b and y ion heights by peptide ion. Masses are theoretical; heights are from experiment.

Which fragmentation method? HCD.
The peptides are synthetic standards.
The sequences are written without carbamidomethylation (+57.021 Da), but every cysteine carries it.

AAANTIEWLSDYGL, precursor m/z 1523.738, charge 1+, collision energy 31
328.16 25 b4
352.19 14 y3
429.21 100 b5
542.29 43 b6
667.33 16 y6
671.34 57 b7
853.41 39 y7
857.42 92 b8
970.50 77 b9
1057.53 17 b10

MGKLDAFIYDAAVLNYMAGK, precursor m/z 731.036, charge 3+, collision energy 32
136.08 91 imm(Y)
147.11 21 y1
204.13 37 y2
275.17 37 y3
317.16 7 b3
406.21 27 y4
430.25 7 b4
438.74 4 b8++
448.24 8 y8++
519.28 4 y10++
520.27 12 b9++
545.28 10 b5
569.28 31 y5
577.78 32 b10++
613.30 10 b11++
616.31 25 b6
683.32 60 y6
763.38 82 b7
788.40 8 y14++
796.40 100 y7
876.46 63 b8
893.45 5 b16++
895.47 58 y8
966.51 48 y9
1037.54 21 y10
1039.53 12 b9
1152.57 22 y11
1154.56 16 b10
1225.59 5 b11
1296.63 15 b12
1315.64 11 y12

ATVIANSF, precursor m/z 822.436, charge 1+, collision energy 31
173.09 31 b2
253.12 52 y2
272.16 100 b3
367.16 17 y3
385.24 83 b4
438.20 17 y4
456.28 24 b5

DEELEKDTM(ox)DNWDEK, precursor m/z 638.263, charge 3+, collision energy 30
147.11 27 y1
245.08 100 b2
276.16 42 y2
374.12 35 b3
391.18 18 y3
487.20 4 b4
577.26 13 y4
649.27 33 y10++
691.30 19 y5
713.79 25 y11++
770.34 43 y12++
806.33 23 y6
834.86 45 y13++
859.37 4 b7
953.37 4 y7
960.42 10 b8
1054.41 10 y8
1169.44 14 y9

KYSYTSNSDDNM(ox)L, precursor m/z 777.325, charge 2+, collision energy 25
132.10 2 y1
279.14 22 y2
292.17 8 b2
379.20 6 b3
393.18 8 y3
508.21 4 y4
542.26 15 b4
581.24 2 b10++
623.23 3 y5
638.26 25 b11++
643.31 16 b5
710.27 7 y6
711.78 100 b12++
730.34 9 b6
824.31 4 y7
844.38 11 b7
911.34 7 y8
931.42 7 b8
1012.39 6 y9
1046.44 8 b9
1161.47 9 b10
1175.45 3 y10
1262.48 2 y11
1275.51 17 b11
1422.55 1 b12

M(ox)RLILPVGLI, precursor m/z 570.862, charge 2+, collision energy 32
132.10 13 y1
245.19 10 y2
302.21 2 y3
322.20 5 b5++
370.73 26 b6++
417.23 1 b3
420.26 4 b7++
448.77 14 b8++
498.33 11 y5
530.31 12 b4
611.41 2 y6
643.40 79 b5
839.52 21 b7
896.54 100 b8
1009.62 11 b9

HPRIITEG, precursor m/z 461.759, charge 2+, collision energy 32
205.08 1 y2
235.12 2 b2
252.66 3 b4++
306.13 2 y3
309.20 6 b5++
359.72 8 b6++
391.22 3 b3
424.24 10 b7++
504.30 6 b4
617.39 7 b5
688.40 3 y6
718.44 5 b6
785.45 100 y7

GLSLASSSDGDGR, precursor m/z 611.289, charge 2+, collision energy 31
171.11 19 b2
175.12 15 y1
232.14 26 y2
258.14 33 b3
371.23 3 b4
404.19 21 y4
426.18 1 y9++
442.27 5 b5
519.22 7 y5
529.30 2 b6
606.25 19 y6
693.28 35 y7
780.31 100 y8
851.35 95 y9
964.43 14 y10
1051.47 18 y11

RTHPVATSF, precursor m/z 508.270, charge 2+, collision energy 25
166.09 41 y1
253.12 87 y2
258.16 6 b2
296.17 31 b5++
331.69 77 b6++
354.17 24 y3
382.21 76 b7++
395.21 100 b3
425.20 18 y4
425.73 61 b8++
492.27 3 b4
524.27 3 y5
591.34 70 b5
621.32 55 y6
662.37 74 b6
758.38 4 y7
763.42 62 b7
850.45 23 b8

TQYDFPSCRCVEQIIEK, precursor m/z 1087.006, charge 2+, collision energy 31
147.11 19 y1
230.11 81 b2
276.16 42 y2
389.24 54 y3
393.18 15 b3
502.32 19 y4
508.20 35 b4
630.38 15 y5
655.27 23 b5
707.80 8 b11++
759.42 8 y6
759.87 23 y12++
772.32 23 b12++
833.41 100 y13++
836.35 58 b13++
892.89 27 b14++
972.45 27 y15++
1414.59 12 b11
1518.74 23 y12
1543.63 12 b12
1784.77 4 b14